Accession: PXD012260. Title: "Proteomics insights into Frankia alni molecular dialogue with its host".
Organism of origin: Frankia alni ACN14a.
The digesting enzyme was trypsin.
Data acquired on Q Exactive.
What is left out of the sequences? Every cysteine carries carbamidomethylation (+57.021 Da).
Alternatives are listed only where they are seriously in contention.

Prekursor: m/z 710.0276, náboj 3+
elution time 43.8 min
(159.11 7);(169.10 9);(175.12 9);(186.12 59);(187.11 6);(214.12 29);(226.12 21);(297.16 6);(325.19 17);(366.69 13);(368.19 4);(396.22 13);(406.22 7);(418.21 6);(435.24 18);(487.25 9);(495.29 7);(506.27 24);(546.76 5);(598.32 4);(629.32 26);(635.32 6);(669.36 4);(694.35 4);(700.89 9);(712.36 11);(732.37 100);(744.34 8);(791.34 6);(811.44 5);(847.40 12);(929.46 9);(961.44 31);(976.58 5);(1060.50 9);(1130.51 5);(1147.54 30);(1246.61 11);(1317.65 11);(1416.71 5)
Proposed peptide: NVTATPQVAVSVNDPEAPYR
Probability correct: 0.99
Modifications: none; Precursor mass error: +0.6 ppm; Explained intensity: 86%; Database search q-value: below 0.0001; From protein: Pyridoxamine 5'-phosphate oxidase N-terminal domain-containing protein (FRAAL1619, Q0RQA2); Measured neutral mass: 2127.061 Da
Assigned peaks: 159.11 int VS-CO | 169.10 int AP | 175.12 y1 | 186.12 a2 | 187.11 int VS | 214.12 b2 | 226.12 int PQ | 297.16 b3-H2O | 325.19 int PQV | 366.69 y6++ | 368.19 b4-H2O | 396.22 int PQVA | 418.21 y3-NH3 | 435.24 y3 | 487.25 b5 | 495.29 int PQVAV | 506.27 y4 | 635.32 y5 | 694.35 b7-H2O | 712.36 b7 | 732.37 y6 | 811.44 b8 | 847.40 y7 | 961.44 y8 | 1060.50 y9 | 1130.51 y10-NH3 | 1147.54 y10 | 1246.61 y11 | 1317.65 y12 | 1416.71 y13